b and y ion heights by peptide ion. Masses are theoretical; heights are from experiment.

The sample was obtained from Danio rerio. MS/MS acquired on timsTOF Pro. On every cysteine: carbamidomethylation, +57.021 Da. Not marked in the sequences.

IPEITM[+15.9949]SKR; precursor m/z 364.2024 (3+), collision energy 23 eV
269.14 (14) <y4++>
303.21 (35) <y2>
319.67 (82) <y5++>
340.19 (23) <b3>
376.21 (39) <y6++>
390.25 (100) <y3>
440.73 (56) <y7++>
458.74 (33) <b8++>
489.26 (58) <y8++>
537.28 (30) <y4>
554.32 (28) <b5>
638.33 (82) <y5>
751.41 (35) <y6>
880.46 (35) <y7>

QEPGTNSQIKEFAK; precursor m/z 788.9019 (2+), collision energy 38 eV
258.11 (23) <b2>
355.16 (31) <b3>
365.22 (77) <y3>
412.18 (33) <b4>
494.26 (40) <y4>
622.36 (67) <y5>
627.27 (44) <b6>
735.44 (100) <y6>
863.50 (8) <y7>
950.53 (23) <y8>
955.45 (31) <b9>
1064.57 (15) <y9>
1165.62 (31) <y10>
1222.64 (15) <y11>
1319.70 (19) <y12>

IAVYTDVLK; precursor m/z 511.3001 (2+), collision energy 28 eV
185.13 (17) <b2>
260.20 (37) <y2>
284.20 (49) <b3>
359.27 (53) <y3>
474.29 (31) <y4>
548.31 (9) <b5>
575.34 (100) <y5>
663.33 (38) <b6>
738.40 (95) <y6>
762.40 (8) <b7>
837.47 (67) <y7>
875.49 (29) <b8>
908.51 (46) <y8>

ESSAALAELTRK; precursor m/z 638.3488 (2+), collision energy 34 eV
303.21 (25) <y2>
375.15 (34) <b4>
404.26 (21) <y3>
446.19 (23) <b5>
517.35 (100) <y4>
559.27 (21) <b6>
630.31 (6) <b7>
646.39 (47) <y5>
717.43 (60) <y6>
830.51 (55) <y7>
901.55 (15) <y8>
972.58 (14) <y9>
1059.62 (15) <y10>

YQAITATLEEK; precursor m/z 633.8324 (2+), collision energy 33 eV
276.16 (21) <y2>
292.13 (100) <b2>
363.17 (40) <b3>
405.20 (12) <y3>
476.25 (14) <b4>
518.28 (5) <y4>
577.30 (3) <b5>
619.33 (14) <y5>
690.37 (3) <y6>
791.41 (53) <y7>
904.50 (9) <y8>
975.54 (2) <y9>